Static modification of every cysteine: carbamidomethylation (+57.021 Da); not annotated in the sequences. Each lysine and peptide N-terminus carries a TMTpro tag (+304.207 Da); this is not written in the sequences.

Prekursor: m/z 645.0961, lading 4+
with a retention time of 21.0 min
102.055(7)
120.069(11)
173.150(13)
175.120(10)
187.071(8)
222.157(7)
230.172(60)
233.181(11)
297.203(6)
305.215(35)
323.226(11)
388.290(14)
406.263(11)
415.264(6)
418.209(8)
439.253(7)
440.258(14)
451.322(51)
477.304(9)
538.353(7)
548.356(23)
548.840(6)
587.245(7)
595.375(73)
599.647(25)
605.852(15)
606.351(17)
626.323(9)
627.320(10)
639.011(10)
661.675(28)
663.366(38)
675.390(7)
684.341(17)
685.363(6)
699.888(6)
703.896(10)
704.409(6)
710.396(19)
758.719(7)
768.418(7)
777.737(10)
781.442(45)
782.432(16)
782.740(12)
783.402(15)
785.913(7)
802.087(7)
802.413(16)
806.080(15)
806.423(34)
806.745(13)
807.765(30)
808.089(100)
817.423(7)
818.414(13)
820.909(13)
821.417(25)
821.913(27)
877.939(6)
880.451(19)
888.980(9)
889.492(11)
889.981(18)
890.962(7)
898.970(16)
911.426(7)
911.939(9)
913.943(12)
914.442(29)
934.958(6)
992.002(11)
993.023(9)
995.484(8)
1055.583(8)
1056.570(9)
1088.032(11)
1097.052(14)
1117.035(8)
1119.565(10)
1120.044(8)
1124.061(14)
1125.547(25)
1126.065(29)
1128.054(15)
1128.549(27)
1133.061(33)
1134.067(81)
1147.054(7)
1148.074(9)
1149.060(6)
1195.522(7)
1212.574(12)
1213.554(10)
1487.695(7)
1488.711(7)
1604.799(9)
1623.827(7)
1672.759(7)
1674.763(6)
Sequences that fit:
1. TAADKDRGEEDADGSK (confident)
Modifications: only the fixed ones; Chemical formula: C88[13C]21H180N24[15N]6O40; Theoretical neutral mass: 2576.3500 Da; Precursor mass error: +2.1 ppm; Matched intensity: 28%; Taxon: Mus musculus; Neutral mass: 2576.355 Da
Peak identities:
m/z 595.375: y3
m/z 451.322: y1
m/z 781.442: y5
m/z 663.366: b4
m/z 305.215: whole tag
m/z 661.675: b13(3+)
m/z 599.647: b11(3+)
m/z 710.396: y4
m/z 606.351: b6(2+) 13C
m/z 684.341: y10(2+)
m/z 898.970: b11(2+)
m/z 605.852: b6(2+)
m/z 406.263: b1
m/z 992.002: b13(2+)
m/z 703.896: b8-NH3(2+)
m/z 639.011: y12(3+)
m/z 477.304: b2
m/z 768.418: b9-NH3(2+)
m/z 538.353: y2
m/z 675.390: b7-NH3(2+)
m/z 102.055: immonium E

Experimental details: The sample under study is from Mus musculus. Enzyme: trypsin. Spectra from Orbitrap Fusion Lumos.